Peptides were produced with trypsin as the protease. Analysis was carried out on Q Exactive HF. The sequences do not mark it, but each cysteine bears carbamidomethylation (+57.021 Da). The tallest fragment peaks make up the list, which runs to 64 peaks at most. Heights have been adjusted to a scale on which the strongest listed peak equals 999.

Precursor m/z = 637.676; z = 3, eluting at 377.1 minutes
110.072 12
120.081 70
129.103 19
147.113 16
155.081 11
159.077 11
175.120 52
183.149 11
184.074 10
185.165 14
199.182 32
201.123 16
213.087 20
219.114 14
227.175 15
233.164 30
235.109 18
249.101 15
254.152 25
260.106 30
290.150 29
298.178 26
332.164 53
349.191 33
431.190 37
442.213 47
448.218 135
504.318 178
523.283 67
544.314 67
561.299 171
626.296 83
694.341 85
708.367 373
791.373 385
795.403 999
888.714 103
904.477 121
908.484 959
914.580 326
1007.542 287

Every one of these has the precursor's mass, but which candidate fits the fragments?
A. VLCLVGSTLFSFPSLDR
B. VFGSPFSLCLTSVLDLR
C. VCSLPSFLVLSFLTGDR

C, peptide VCSLPSFLVLSFLTGDR.

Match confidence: near certain
Identified fragments: immonium F at 120.081, internal TG at 159.077, y(1) at 175.120, internal SL at 201.123, internal SF at 235.109, b(2) at 260.106, y(2) at 290.150, internal SLP at 298.178, y(4)-NH3 at 431.190, b(4)-H2O at 442.213, y(4) at 448.218, internal PSFLV at 544.314, y(5) at 561.299, b(6)-H2O at 626.296, y(6) at 708.367, b(7) at 791.373, y(7) at 795.403, b(8) at 904.477, y(8) at 908.484, y(9) at 1007.542